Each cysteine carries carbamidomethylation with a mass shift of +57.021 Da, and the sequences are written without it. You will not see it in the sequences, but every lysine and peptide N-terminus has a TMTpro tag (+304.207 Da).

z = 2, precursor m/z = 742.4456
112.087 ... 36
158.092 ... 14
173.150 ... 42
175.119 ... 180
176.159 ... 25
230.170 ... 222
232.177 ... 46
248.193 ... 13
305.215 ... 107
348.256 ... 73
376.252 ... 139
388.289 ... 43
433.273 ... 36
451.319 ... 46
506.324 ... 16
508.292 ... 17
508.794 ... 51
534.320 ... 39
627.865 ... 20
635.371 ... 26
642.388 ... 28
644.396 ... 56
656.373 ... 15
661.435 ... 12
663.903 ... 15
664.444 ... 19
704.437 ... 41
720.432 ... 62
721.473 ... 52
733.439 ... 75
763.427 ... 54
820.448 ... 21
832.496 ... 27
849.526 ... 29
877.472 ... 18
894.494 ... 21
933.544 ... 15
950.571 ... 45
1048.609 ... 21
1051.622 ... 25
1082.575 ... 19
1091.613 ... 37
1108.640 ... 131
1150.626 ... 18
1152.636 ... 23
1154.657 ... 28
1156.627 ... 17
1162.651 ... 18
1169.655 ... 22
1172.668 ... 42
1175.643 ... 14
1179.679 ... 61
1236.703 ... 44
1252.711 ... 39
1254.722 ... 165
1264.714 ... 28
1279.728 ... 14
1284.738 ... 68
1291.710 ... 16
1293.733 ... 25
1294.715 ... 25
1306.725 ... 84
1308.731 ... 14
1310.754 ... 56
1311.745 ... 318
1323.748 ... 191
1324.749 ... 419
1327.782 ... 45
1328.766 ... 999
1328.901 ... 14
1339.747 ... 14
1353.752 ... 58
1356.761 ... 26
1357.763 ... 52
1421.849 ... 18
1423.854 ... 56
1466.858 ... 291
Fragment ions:
175.119	y1 +R
664.444	y3 +GK
849.526	y5 +QG
950.571	y6 +T
1051.622	y7 +T
1108.640	y8 +G
376.252	b1 +A
433.273	b2 +G
534.320	b3 +T
635.371	b4 +T
763.427	b5 +Q
820.448	b6 +G
877.472	b7 +G
158.092	y1-NH3
704.437	y4-NH3
832.496	y5-NH3
933.544	y6-NH3
1091.613	y8-NH3
348.256	a1
506.324	a3
733.439	precursor-H2O²⁺
112.087	immonium R-NH3
305.215	intact tag
Sequence: AGTTQGGKR
Estimated probability: 99%
Also possible: none found
Formula: C50[13C]14H112N16[15N]4O19
Theoretical neutral mass: 1482.8764 Da
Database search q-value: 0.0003
Species: Homo sapiens
Observed mass: 1482.877 Da

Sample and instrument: The sample originates from Homo sapiens. Secretome or cell samples prepared by SP3 with trypsin/LysC digestion, TMT or TMTpro labelling, and high-pH reversed-phase fractionation. Nano-LC C18 (50 cm) separation, data-dependent HCD on Q Exactive or Orbitrap Fusion Lumos. Sample details: strain: HepaRG. Digestion protease: trypsin.